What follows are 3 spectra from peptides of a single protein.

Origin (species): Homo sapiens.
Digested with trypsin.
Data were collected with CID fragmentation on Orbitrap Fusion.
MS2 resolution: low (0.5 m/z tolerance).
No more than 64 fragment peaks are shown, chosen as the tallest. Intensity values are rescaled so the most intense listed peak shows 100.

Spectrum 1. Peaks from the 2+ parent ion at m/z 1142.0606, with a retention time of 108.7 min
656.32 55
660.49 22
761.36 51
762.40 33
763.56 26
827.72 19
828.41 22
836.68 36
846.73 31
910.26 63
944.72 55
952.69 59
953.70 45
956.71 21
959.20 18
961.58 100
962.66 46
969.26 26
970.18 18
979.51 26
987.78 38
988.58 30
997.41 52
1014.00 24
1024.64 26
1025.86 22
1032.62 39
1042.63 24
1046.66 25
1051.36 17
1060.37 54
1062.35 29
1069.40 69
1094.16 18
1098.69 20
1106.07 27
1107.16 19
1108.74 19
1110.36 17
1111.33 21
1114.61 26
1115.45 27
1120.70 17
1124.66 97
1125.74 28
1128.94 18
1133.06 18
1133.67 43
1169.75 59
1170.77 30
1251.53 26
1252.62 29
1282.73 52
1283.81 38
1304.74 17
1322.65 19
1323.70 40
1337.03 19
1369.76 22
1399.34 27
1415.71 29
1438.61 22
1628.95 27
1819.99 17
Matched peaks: b3 at 660.49, b13++ at 836.68, b5 at 846.73, b14++ at 910.26, b6 at 961.58, b6 iso1 at 962.66, b7 at 1032.62, y11 at 1114.61, precursor-H2O++ at 1133.06, b8 at 1169.75, b8 iso1 at 1170.77, y12 at 1251.53, b9 at 1282.73, b9 iso1 at 1283.81, y13 at 1322.65, b10 at 1369.76
Top hit: [+304.2071]-LLEGEDAHLSSSQFSSGSQ (confident)

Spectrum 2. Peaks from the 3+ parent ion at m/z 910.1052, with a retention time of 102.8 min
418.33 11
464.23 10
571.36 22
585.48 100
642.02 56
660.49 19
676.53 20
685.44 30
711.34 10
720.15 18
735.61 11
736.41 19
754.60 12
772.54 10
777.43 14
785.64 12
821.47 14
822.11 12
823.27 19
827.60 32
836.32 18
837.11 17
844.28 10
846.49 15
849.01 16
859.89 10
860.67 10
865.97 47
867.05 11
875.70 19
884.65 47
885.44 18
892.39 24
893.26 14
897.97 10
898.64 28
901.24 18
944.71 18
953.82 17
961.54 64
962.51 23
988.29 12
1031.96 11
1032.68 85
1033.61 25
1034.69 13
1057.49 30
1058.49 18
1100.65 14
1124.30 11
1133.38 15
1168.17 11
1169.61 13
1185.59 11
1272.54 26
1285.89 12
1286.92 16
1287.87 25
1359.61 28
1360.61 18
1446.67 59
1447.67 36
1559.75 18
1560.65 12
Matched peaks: b1 at 418.33, y4 at 464.23, b8++ at 585.48, b9++ at 642.02, b3 at 660.49, b10++ at 685.44, b11-H2O++ at 720.15, y7 at 736.41, b12++ at 772.54, y8 at 823.27, b13-H2O++ at 827.60, b13++ at 836.32, b5 at 846.49, y16++ at 849.01, b22+++ at 865.97, y17++ at 884.65, y9-H2O at 892.39, y9-H2O iso1 at 893.26, b15-H2O++ at 944.71, b15++ at 953.82, b6 at 961.54, b6 iso1 at 962.51, b7 at 1032.68, b7 iso1 at 1033.61, y10 at 1057.49, y10 iso1 at 1058.49, b19-H2O++ at 1124.30, b19++ at 1133.38, b8 at 1169.61, y11 at 1185.59, y12 at 1272.54, y13 at 1359.61, y13 iso1 at 1360.61, y14 at 1446.67, y14 iso1 at 1447.67, y15 at 1559.75, y15 iso1 at 1560.65
Top hit: [+304.2071]-LLEGEDAHLSSSQFSSGSQSSRD (confident)

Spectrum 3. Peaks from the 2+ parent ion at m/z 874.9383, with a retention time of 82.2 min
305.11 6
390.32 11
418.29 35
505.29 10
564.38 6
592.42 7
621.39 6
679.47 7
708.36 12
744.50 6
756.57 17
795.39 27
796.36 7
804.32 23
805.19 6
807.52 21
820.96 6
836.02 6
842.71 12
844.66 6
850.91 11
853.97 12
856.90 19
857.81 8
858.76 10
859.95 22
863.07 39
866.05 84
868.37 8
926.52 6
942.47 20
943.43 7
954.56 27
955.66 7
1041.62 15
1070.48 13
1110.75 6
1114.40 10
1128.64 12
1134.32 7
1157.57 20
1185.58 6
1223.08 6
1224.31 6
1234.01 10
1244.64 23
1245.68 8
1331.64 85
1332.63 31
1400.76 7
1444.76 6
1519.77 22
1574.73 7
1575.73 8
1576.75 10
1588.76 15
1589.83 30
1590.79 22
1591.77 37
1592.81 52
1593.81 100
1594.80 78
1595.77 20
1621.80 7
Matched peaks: a1 at 390.32, b1 at 418.29, b2 at 505.29, b3 at 592.42, y6 at 621.39, b4 at 679.47, y7 at 708.36, y8 at 795.39, y8 iso1 at 796.36, b5 at 807.52, precursor-H2O++ at 866.05, a6 at 926.52, y9 at 942.47, y9 iso1 at 943.43, b6 at 954.56, b6 iso1 at 955.66, b7 at 1041.62, y10 at 1070.48, b8-H2O at 1110.75, b8 at 1128.64, y11 at 1157.57, b9 at 1185.58, y12 at 1244.64, y12 iso1 at 1245.68, y13 at 1331.64, y13 iso1 at 1332.63, b11 at 1400.76, b13 at 1574.73, b13 iso1 at 1575.73
Top hit: [+304.2071]-LSSSQFSSGSQSSR (confident)

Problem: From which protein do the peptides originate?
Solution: Keratin, type I cytoskeletal 14 (KRT14, P02533).

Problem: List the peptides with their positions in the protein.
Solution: LLEGEDAHLSSSQFSSGSQ (418-436), LLEGEDAHLSSSQFSSGSQSSRD (418-440), LSSSQFSSGSQSSR (426-439).

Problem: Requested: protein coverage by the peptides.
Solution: The coverage comes to 23 of 472 residues, or 5%.